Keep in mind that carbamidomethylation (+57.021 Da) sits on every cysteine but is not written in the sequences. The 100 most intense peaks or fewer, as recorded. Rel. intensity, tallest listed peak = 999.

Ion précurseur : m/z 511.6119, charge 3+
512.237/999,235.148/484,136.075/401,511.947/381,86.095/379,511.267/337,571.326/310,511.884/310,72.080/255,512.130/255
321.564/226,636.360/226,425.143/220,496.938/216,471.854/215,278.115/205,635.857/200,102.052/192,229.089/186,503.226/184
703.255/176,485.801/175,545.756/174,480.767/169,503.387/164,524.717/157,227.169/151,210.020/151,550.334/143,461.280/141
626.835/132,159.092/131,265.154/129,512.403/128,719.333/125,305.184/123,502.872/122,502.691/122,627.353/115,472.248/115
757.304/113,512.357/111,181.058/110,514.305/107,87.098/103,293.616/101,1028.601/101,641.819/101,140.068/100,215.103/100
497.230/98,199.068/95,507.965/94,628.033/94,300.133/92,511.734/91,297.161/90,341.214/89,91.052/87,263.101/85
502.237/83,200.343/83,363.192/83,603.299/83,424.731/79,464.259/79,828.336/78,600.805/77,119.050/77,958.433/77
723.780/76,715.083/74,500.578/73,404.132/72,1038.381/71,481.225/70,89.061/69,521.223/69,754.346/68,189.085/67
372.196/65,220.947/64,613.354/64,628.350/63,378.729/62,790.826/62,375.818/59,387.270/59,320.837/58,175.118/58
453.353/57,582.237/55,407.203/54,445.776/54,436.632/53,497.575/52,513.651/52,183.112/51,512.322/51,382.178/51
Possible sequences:
  YVENGGILHYVLR (confidence 99%)
Mods: none; Elemental formula: C71H109N19O19; Error: -0.5 ppm; Explained intensity: 21%; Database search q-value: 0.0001; Source protein: Aconitate hydratase (acnA, I3R1X8); Location: 908-920; Measured neutral mass: 1531.814 Da
Assignments: 72.080 -> imm(V), 86.095 -> imm(L/I), 136.075 -> imm(Y), 175.118 -> y_1, 235.148 -> a_2, 387.270 -> y_3, 485.801 -> y_8²⁺, 514.305 -> y_9²⁺, 550.334 -> y_4, 571.326 -> y_10²⁺, 626.835 -> y_11-H2O²⁺, 635.857 -> y_11²⁺, 636.360 -> y_11²⁺+i

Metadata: Sample organism: Haloferax mediterranei ATCC 33500. Sample details: strain: R-4 (ATCC 33500); material: membrane fraction (detergent micelles); genotype: wild type; treatment: anaerobic with 50 mM nitrate (denitrifying); time: 6 days anaerobic incubation; medium: 20% salt water with 0.5% yeast extract; extract: Triton X-100 solubilised membrane proteins; method: reversed-phase peptide LC, positive ESI QTOF, Auto MS/MS. enzyme=trypsin. The experiment used CID for fragmentation.